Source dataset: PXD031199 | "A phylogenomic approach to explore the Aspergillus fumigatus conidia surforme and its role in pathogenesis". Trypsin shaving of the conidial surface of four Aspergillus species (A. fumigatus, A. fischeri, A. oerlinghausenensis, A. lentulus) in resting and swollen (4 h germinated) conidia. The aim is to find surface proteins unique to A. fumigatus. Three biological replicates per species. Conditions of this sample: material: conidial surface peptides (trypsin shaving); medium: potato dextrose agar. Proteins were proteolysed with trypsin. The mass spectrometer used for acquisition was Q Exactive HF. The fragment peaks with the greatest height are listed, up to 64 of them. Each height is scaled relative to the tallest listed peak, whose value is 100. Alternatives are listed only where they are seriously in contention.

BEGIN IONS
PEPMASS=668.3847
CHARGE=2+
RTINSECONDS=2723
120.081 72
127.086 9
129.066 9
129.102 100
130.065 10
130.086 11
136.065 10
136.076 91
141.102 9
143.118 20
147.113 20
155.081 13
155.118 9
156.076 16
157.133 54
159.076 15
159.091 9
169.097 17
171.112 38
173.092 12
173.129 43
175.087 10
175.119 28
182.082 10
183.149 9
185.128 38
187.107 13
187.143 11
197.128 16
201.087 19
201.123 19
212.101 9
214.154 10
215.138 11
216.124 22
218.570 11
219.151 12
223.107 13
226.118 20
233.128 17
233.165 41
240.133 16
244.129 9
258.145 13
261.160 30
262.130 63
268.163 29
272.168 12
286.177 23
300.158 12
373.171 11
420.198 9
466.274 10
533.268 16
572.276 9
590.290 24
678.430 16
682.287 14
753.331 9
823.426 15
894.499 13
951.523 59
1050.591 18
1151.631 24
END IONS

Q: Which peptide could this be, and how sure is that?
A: AITVGSEVLYRK
How sure: 99%
Alternatives: nothing close

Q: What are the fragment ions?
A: y1-H2O = 129.102, y1-NH3 = 130.086, Imm-Y = 136.076, y1 = 147.113, a2 = 157.133, b2 = 185.128, internal-VGS-H2O = 226.118, internal-TVG-H2O = 240.133, internal-VGS = 244.129, internal-TVG = 258.145, b3-H2O = 268.163, b3 = 286.177, internal-VGSE = 373.171, y3 = 466.274, y5 = 678.430, y7 = 894.499, y8 = 951.523, y9 = 1050.591, y10 = 1151.631

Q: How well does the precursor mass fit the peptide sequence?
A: The theoretical m/z is 668.3852, which gives an error of -0.7 ppm.